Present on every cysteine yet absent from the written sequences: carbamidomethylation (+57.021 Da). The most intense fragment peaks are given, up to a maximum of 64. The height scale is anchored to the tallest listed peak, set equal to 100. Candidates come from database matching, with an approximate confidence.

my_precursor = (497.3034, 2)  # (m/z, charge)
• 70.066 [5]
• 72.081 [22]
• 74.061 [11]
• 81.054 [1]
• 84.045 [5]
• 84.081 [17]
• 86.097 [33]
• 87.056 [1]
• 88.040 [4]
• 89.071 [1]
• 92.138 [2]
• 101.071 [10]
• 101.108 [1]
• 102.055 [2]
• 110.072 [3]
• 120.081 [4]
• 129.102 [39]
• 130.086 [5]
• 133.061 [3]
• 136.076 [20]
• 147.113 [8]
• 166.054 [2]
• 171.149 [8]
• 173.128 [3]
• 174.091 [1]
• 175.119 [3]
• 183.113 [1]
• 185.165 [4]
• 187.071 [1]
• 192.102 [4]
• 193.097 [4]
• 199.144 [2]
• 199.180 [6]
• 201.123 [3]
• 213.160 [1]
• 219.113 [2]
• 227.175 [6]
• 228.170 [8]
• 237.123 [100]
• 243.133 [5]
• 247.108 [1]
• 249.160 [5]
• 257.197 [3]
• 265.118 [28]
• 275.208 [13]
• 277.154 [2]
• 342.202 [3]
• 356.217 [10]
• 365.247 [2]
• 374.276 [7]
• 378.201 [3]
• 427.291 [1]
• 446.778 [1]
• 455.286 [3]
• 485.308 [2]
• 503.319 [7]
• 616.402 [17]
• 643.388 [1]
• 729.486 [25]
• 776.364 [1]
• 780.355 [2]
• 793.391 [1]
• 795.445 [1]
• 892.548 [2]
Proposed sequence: TYIIEVKK
How sure: 99%
Precursor error: +1.6 ppm; Matched intensity: 84%; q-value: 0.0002; Protein match: Transcription termination/antitermination protein NusA (nusA, A3DE47); Protein positions: 180-187; Precursor neutral mass: 992.592 Da
Fragment ions:
immonium V 72.081
a1 74.061
immonium E-H2O 84.045
immonium K-NH3 84.081
immonium L/I 86.097
immonium K 101.108
immonium E 102.055
y1-H2O 129.102
y1-NH3 130.086
immonium Y 136.076
y1 147.113
internal II-CO 199.180
internal II 227.175
internal VK 228.170
a2 237.123
internal IE 243.133
b2-H2O 247.108
internal YI-CO 249.160
y2-H2O 257.197
b2 265.118
y2 275.208
internal YI 277.154
internal IEV 342.202
internal IIE 356.217
y6++ 365.247
y3 374.276
b3 378.201
y7++ 446.778
internal IIEV 455.286
y4-H2O 485.308
y4 503.319
y5 616.402
y6 729.486
y7 892.548

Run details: The sample: organism: SEM1b microbial consortium (Ruminiclostridium thermocellum, Coprothermobacter proteolyticus, Methanothermobacter thermautotrophicus and others); material: cells from culture; medium: spruce cellulose medium; time: 23 h. The proteins had been digested by trypsin. Tandem mass spectra were obtained on Q Exactive by means of HCD fragmentation.